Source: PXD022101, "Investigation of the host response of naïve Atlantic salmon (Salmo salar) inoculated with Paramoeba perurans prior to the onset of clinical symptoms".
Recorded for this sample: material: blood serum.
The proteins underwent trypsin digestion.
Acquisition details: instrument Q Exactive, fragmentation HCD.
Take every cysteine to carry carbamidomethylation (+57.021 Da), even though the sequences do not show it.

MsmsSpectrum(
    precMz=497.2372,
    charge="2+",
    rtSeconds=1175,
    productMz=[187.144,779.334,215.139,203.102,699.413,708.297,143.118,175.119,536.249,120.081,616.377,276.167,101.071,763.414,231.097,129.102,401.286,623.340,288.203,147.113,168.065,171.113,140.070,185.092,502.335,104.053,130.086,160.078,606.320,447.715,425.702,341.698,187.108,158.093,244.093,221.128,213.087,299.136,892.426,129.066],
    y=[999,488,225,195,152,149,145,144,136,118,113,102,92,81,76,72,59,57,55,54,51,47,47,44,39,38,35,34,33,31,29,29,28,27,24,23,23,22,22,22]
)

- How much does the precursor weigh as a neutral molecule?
  The calculation (m/z − 1.00728) × 2 returns 992.460 Da.

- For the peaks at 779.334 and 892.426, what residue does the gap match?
  Between the peaks lies a gap of 113.092, matching leucine or isoleucine (L/I), for which the residue mass is 113.084.

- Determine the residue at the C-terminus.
  It is arginine (R).

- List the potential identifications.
    TLAGDMETR, probability 99%

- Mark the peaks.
  y1 175.119, y2 276.167, y4 536.249, y6 708.297, y7 779.334, y8 892.426, b2 215.139, y1-NH3 158.093, a2 187.144, internal AG-CO 101.071, internal AG 129.066, internal ET-CO 203.102, internal ET-H2O 213.087, internal ET 231.097, internal AGD 244.093, Imm-M 104.053

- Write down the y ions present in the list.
  y1, y2, y4, y6, y7 and y8.

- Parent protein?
  Alpha-2-macroglobulin (LOC106612537, A0ABM3FAY5), residues 1170 to 1178; number of other genes with the same peptide: 6.

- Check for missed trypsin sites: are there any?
  No missed sites.